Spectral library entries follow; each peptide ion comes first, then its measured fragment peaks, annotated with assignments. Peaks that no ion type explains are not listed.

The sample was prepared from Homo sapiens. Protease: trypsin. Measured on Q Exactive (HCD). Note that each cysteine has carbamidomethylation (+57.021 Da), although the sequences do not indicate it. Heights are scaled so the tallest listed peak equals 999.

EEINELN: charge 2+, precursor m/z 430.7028
84.045; 260 immonium E-H2O | 86.097; 999 immonium L/I | 87.056; 125 immonium N | 102.055; 153 a(1)+ | 133.061; 622 y(1)+ | 215.139; 113 EI-CO internal | 225.122; 39 EI-H2O internal | 226.081; 32 NE-H2O internal |
228.133; 36 y(2)-H2O+ | 229.118; 39 y(2)-NH3+ | 231.097; 44 a(2)+ | 241.081; 47 b(2)-H2O+ | 243.133; 32 EI internal | 244.092; 96 NE internal | 259.091; 123 b(2)+ | 344.183; 20 a(3)+ |
354.166; 45 b(3)-H2O+ | 357.174; 69 y(3)-H2O+ | 372.176; 56 b(3)+ | 422.198; 90 precursor-NH3++ | 468.211; 35 b(4)-H2O+ | 597.252; 39 b(5)-H2O+ | 615.259; 19 b(5)+
Est. probability: 85%